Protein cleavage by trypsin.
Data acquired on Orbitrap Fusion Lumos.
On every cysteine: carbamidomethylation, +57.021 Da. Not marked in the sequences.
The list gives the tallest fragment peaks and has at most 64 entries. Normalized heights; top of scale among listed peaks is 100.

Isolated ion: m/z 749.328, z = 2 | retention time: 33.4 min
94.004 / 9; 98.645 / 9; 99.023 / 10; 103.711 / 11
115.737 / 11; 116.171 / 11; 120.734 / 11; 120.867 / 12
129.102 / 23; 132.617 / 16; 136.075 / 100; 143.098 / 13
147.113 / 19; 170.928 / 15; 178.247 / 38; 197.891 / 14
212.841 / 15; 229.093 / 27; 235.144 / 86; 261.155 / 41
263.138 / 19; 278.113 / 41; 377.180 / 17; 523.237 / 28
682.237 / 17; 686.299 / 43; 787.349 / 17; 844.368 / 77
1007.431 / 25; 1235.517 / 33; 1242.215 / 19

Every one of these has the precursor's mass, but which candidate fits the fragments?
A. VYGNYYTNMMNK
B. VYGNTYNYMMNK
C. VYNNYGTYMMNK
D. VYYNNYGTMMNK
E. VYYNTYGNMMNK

Candidate C.

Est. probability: 0.99
Ion assignments:
y1-H2O	129.102
Imm-Y	136.075
y1	147.113
internal NN	229.093
a2	235.144
y2	261.155
b2	263.138
internal YN	278.113
b3	377.180
y4	523.237
y5	686.299
y6	787.349
y7	844.368
y8	1007.431
y10	1235.517